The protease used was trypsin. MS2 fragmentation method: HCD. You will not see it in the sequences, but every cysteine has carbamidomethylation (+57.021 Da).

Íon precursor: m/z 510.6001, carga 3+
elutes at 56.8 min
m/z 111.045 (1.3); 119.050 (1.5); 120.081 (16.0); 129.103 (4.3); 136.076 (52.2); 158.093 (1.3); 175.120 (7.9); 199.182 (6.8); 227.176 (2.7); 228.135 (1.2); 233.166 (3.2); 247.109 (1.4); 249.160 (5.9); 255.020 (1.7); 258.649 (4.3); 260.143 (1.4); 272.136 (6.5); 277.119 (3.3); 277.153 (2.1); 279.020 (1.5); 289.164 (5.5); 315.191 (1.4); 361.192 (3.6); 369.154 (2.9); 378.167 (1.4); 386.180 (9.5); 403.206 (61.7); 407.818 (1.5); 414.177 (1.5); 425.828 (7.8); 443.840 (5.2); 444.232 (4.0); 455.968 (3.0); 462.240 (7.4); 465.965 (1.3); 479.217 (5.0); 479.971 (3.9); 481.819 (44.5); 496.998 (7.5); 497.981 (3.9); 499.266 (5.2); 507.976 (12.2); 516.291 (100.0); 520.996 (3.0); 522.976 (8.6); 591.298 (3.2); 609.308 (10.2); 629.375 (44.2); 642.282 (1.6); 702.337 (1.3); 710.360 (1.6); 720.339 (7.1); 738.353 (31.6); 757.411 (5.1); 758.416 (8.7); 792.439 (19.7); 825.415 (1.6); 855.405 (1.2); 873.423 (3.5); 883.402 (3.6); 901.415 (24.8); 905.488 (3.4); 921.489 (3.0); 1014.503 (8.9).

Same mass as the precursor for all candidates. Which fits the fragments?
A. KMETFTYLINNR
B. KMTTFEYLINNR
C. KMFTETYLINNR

B. b and y ions matched to peaks: 12 for A, 16 for B and 12 for C.

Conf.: 0.99
Assigned peaks:
y4: 516.291
y3: 403.206
imm(Y): 136.076
y5: 629.375
b6: 738.353
b7: 901.415
y6: 792.439
imm(F): 120.081
b5: 609.308
y3-NH3: 386.180
b8: 1014.503
y1: 175.120
b4: 462.240
b6-H2O: 720.339
internal LI-CO: 199.182
y2-NH3: 272.136
y2: 289.164
y4-NH3: 499.266
internal TTFE: 479.217
y4++: 258.649
b4-H2O: 444.232
b7-H2O: 883.402
b3: 361.192
a7: 873.423
internal FE: 277.119
b5-H2O: 591.298
y7: 921.489
internal LI: 227.176
a6: 710.360
internal TFE: 378.167
y5++: 315.191
b2: 260.143
y1-NH3: 158.093
internal IN: 228.135